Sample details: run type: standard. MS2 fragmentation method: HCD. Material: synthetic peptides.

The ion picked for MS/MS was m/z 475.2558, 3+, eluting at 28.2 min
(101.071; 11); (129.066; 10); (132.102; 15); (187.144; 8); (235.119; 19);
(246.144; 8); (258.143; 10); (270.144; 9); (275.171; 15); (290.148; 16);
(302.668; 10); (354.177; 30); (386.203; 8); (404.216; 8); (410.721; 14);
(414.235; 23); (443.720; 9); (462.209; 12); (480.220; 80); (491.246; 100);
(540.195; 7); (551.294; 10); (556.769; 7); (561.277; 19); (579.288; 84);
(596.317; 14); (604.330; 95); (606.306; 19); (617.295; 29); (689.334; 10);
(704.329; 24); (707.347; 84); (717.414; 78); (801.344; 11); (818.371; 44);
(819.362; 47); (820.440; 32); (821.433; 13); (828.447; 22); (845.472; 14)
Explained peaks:
275.171  y2+ +QK
404.216  y3+ +E
491.246  y4+ +S
604.330  y5+ +L
302.668  y5++
717.414  y6+ +L
845.472  y7+ +Q
235.119  b2+ +HP
480.220  b5+ +STG
579.288  b6+ +V
290.148  b6++
707.347  b7+ +Q
354.177  b7++
410.721  b8++ +L
258.143  y2-NH3+
386.203  y3-H2O+
828.447  y7-NH3+
414.235  y7-H2O++
462.209  b5-H2O+
561.277  b6-H2O+
689.334  b7-H2O+
551.294  a6+
101.071  imm Q
Top hit: HPSTGVQLLSEQK
Probability: 0.99
Modifications: none
Elemental formula: C61H102N18O21
Mass error: -0.8 ppm
Intensity explained: 72%
Bond coverage: 8 of 12
Neutral mass: 1422.746 Da
Order not fixed by the main ion series: H1-P2, S3-G5, Q12-K13